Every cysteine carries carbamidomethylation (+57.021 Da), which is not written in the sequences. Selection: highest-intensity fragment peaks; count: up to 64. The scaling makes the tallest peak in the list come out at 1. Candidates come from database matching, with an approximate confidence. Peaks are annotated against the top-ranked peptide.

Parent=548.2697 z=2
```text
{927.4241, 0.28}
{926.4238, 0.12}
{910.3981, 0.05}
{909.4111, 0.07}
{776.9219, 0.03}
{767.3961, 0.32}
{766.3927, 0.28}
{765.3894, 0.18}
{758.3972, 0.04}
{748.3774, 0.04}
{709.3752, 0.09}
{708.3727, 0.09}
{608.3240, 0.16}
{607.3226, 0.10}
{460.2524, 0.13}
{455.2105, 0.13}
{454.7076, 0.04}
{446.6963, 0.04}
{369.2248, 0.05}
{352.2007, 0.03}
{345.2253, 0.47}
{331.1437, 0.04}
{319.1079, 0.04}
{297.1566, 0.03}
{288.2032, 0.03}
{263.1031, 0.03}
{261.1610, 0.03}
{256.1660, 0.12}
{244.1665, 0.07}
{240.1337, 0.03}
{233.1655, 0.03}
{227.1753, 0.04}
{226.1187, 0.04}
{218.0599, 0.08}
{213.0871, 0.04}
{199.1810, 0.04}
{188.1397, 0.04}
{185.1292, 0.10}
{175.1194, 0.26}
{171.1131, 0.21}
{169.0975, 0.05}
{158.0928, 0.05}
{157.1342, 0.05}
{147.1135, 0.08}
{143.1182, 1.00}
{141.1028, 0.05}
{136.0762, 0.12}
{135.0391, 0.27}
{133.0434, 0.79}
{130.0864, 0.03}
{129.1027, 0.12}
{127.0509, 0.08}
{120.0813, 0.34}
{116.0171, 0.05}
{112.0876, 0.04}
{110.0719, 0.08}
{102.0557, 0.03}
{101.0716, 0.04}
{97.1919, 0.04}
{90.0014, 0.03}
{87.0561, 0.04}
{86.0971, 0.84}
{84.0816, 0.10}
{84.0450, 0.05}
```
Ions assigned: 86.0971 [imm. L/I] | 112.0876 [imm. R-NH3] | 120.0813 [imm. F] | 133.0434 [imm. C(cam)] | 143.1182 [a2] | 158.0928 [y1-NH3] | 171.1131 [b2] | 175.1194 [y1] | 218.0599 [internal CG] | 263.1031 [internal FD] | 288.2032 [y2] | 319.1079 [internal CGT] | 331.1437 [b3] | 345.2253 [y3] | 460.2524 [y4] | 607.3226 [y5] | 708.3727 [y6] | 765.3894 [y7]
First choice: GLCGTFDGLR [0.99]
Calculated mass: 1094.5179 Da; Precursor mass error: +6.4 ppm; Bond coverage: 8 of 9; Neutral mass: 1094.525 Da

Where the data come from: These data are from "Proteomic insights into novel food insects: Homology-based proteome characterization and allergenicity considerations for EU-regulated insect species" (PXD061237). Sample conditions: material: dried whole insect powder. Proteins were digested with trypsin. The experiment used Q Exactive HF as its mass spectrometer.